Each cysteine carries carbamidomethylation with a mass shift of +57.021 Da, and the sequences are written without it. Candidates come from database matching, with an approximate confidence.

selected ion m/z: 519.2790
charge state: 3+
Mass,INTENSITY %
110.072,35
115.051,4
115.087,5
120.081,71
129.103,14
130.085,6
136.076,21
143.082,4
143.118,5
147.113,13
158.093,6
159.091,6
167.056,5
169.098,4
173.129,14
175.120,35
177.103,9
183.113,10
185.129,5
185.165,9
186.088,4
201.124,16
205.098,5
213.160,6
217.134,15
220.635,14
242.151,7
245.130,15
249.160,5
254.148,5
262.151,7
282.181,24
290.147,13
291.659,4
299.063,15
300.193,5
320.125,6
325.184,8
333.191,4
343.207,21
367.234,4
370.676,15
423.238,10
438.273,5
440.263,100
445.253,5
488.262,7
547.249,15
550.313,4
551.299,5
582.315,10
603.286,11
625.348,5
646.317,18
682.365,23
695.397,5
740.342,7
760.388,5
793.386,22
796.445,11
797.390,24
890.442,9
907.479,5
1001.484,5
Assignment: VTVIAAGFDGGQPPAR
Probability correct: 99%
Competing matches: -
Mods: none | Calculated mass: 1554.8154 Da | Precursor mass error: -0.2 ppm | Intensity explained: 55% | Protein match: Cell division protein FtsZ (ftsZ, A0ABY3Z883) | Protein positions: 305-320 | Protein's organism: Streptomyces rimosus | Neutral mass: 1554.815 Da | Residues whose order the peaks leave open: V1-T2, I4-A6, G7-F8, G11-Q12, P14-A15
Identified fragments: int. GG 115.051; int. AA-28 115.087; F immonium 120.081; int. AA 143.082; y1-17 158.093; int. PA 169.098; a2 173.129; y1 175.120; int. GF-28 177.103; b2-18 183.113; int. IA 185.129; int. VI-28 185.165; int. GQ 186.088; b2 201.124; int. GF 205.098; int. VI 213.160; y4(2+) 220.635; b3-18 282.181; b3 300.193; int. GFD 320.125; y3 343.207; y4-17 423.238; y4 440.263; y5-17 551.299; y6 625.348; y7 682.365; y8 797.390; y10 1001.484

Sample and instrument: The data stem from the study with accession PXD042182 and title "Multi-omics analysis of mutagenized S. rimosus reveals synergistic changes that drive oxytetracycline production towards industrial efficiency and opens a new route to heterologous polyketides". Species sampled: Streptomyces rimosus subsp. rimosus. Recorded for this sample: material: cells. The protease here was trypsin. The data come from Q Exactive HF. Fragment peaks have been charge-reduced to 1+ wherever their charge could be determined.